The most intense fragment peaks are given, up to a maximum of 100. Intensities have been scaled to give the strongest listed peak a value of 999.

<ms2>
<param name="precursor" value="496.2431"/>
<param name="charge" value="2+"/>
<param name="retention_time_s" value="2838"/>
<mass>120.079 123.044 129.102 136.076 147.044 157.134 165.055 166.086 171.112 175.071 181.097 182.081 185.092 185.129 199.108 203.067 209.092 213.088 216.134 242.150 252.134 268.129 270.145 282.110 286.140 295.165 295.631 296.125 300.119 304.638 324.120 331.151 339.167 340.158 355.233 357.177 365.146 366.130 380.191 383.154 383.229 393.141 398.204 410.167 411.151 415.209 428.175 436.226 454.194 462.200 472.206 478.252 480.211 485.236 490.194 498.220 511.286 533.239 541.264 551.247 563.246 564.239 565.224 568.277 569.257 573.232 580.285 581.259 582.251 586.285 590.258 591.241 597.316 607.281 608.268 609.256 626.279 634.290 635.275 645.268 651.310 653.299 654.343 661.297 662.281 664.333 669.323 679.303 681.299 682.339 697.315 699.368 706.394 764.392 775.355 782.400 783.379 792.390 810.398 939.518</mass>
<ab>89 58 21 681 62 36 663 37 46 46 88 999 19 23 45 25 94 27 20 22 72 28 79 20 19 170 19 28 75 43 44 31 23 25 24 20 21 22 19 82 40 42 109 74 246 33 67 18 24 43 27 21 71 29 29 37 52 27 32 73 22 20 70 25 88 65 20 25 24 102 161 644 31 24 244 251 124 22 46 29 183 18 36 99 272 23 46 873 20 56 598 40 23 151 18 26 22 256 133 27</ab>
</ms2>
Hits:
- QPDSPTALY - 98%
Theoretical neutral mass: 990.4658 Da; Precursor error: +5.9 ppm; Explained intensity: 57%; Cleavages seen: 4 of 8; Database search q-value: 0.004; From protein: Myb-binding protein 1A (MYBBP1A, Q9BQG0); Protein positions: 914-922; Protein's organism: Homo sapiens; Measured neutral mass: 990.472 Da
Fragment matches:
ion	m/z
imm. Y	136.076
internal AL-CO	157.134
internal PT-CO	171.112
internal DS-CO	175.071
internal PT-H2O	181.097
y1	182.081
internal SP	185.092
internal AL	185.129
internal PT	199.108
internal DS	203.067
b2-NH3	209.092
internal PD	213.088
internal PTA-H2O	252.134
internal SPT-H2O	268.129
internal PTA	270.145
internal PDS-H2O	282.110
internal SPT	286.140
y2	295.165
internal PDS	300.119
b3-NH3	324.120
internal SPTA	357.177
internal PTAL	383.229
b4-H2O	410.167
b4-NH3	411.151
b4	428.175
internal PDSPT	498.220
internal PDSPTA	569.257
b6-H2O	608.268
b6-NH3	609.256
b6	626.279
a7	669.323
b7-H2O	679.303
b7	697.315
a8	782.400
b8-H2O	792.390
b8	810.398

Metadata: The biological material was derived from Homo sapiens. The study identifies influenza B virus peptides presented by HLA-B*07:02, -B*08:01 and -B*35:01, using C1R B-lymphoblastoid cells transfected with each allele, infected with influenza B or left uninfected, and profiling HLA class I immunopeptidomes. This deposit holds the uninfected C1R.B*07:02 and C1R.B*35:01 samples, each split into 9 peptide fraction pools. Sample conditions: strain: C1R.B*35:01; material: B-lymphoblastoid cells; genotype: transfected with HLA-B*35:01; treatment: uninfected; extract: HLA class I peptides immunopurified with W6/32 antibody; fraction: pool 3. The peptides were analyzed without enzymatic digestion. The instrument in this experiment was Q Exactive.